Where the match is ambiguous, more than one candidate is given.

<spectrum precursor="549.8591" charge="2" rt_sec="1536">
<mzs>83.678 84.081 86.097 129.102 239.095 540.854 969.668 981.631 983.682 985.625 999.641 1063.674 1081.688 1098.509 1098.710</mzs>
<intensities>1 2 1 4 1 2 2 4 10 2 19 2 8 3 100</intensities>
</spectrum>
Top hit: EIKKRGIRV (probable, 90%)
Modifications: none | Calculated mass: 1097.7033 Da | Precursor error: +0.3 ppm | Explained intensity: 69% | Bonds covered: 2 of 8 | Protein's organism: Homo sapiens | Neutral mass: 1097.704 Da | Order not fixed by the main ion series: I2-R8
Peak annotations: {"immonium K-NH3": 84.081, "immonium L/I": 86.097, "precursor-H2O²⁺": 540.854, "y8": 969.668, "b8": 981.631, "precursor": 1098.710}

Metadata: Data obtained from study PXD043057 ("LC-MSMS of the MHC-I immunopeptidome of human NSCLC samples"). Species sampled: Homo sapiens. Sample details: material: lung tumor tissue; clinical group: non-small cell lung carcinoma; extract: MHC class I immunoprecipitation (W6/32), eluted peptides. Which protease was used? None; the peptides were measured undigested. The mass spectrometer used for acquisition was orbitrap.